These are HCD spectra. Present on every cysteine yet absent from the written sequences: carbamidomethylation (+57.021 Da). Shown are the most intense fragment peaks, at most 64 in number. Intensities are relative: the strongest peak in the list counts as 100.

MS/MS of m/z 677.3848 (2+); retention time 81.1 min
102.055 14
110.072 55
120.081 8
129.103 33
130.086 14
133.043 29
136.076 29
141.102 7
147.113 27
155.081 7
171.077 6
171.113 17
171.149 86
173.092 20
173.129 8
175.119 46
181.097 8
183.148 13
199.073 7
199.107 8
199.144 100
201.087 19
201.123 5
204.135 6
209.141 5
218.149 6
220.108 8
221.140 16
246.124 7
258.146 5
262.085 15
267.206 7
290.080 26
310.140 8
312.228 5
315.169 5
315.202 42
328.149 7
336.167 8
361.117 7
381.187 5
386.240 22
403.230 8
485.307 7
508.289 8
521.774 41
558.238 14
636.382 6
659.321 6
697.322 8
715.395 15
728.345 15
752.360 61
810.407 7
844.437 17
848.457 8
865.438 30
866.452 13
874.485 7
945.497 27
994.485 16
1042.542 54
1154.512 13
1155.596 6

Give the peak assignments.
147.113: y1; 218.149: y2; 315.202: y3; 386.240: y4; 485.307: y5; 715.395: y7; 844.437: y8; 945.497: y9; 1042.542: y10; 521.774: y10(2+); 199.144: b2; 312.228: b3; 129.103: y1-18; 130.086: y1-17; 201.123: y2-17; 171.149: a2; 171.113: internal VA; 181.097: internal PT-18; 199.107: internal PT; 310.140: internal PTE-18; 328.149: internal PTE; 558.238: internal PTETE; 102.055: immonium E

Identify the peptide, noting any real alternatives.
VVLPTETEVAPAK [99%]

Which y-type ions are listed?
y1, y2, y3, y4, y5, y7, y8, y9 and y10.

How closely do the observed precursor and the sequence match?
m/z (calc) = 677.3848; error = -0.1 ppm.